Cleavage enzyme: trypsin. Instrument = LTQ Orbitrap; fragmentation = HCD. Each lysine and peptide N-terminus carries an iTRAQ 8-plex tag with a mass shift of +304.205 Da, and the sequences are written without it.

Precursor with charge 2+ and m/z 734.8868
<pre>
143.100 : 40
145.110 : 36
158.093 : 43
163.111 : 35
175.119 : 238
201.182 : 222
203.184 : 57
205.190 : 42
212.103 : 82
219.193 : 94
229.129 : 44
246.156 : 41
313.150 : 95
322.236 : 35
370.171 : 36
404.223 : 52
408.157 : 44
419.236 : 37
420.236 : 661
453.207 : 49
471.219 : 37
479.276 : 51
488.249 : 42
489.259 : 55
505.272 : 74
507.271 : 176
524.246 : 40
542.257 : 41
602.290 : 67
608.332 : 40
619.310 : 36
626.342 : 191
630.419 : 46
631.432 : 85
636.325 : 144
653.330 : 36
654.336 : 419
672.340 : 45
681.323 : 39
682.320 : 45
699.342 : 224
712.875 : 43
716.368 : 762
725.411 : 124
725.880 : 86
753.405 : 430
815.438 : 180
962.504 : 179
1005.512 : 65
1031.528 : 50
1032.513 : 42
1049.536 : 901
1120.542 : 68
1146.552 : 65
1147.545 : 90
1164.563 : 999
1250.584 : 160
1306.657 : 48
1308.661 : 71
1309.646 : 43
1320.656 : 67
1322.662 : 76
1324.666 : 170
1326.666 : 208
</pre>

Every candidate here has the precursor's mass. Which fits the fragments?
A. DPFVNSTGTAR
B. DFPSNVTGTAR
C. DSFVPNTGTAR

C, which is DSFVPNTGTAR. How many b and y ions does each candidate match? 6 for A, 6 for B and 13 for C.

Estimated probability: 0.99
Peaks accounted for:
  158.093 y1-NH3
  175.119 y1
  212.103 int. PN
  229.129 y2-NH3
  246.156 y2
  313.150 int. PNT
  370.171 int. PNTG
  404.223 y4
  420.236 b1
  471.219 int. PNTGT
  479.276 a2
  488.249 y5-NH3
  489.259 b2-H2O
  505.272 y5
  507.271 b2
  542.257 int. PNTGTA
  602.290 y6-NH3
  619.310 y6
  626.342 a3
  636.325 b3-H2O
  654.336 b3
  699.342 y7-NH3
  716.368 y7
  725.411 a4
  725.880 precursor-H2O++
  753.405 b4
  815.438 y8
  962.504 y9
  1031.528 y10-H2O
  1032.513 y10-NH3
  1049.536 y10